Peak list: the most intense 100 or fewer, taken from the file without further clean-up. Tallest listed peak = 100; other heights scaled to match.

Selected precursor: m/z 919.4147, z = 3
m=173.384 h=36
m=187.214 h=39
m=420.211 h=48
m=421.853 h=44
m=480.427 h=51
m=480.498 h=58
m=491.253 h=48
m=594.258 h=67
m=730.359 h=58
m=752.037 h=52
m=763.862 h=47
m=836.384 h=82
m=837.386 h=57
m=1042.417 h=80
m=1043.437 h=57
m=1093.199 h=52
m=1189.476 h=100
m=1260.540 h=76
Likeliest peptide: LDSVESVLPYEYTAFDFC[+58.0055]QASEGK
Assignment confidence: strong
Elemental formula: C123H178N26O44S | Calculated monoisotopic mass: 2755.2211 Da | Mass error: +0.4 ppm | Explained intensity: 39% | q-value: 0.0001 | Source protein: Transmembrane 9 superfamily member (TM9SF2, A0A8D1CSQ8) | Location: 67-90
Fragment matches: 420.211 y_4, 491.253 y_5, 1042.417 y_9, 1189.476 y_10, 1260.540 y_11, 730.359 b_7

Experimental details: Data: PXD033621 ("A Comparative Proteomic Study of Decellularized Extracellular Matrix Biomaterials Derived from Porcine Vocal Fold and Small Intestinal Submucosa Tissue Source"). This sample is of Sus scrofa origin. Experimental condition: material: vocal fold; treatment: native (not decellularized). Digestion enzyme: trypsin. Instrument of acquisition: Orbitrap Fusion.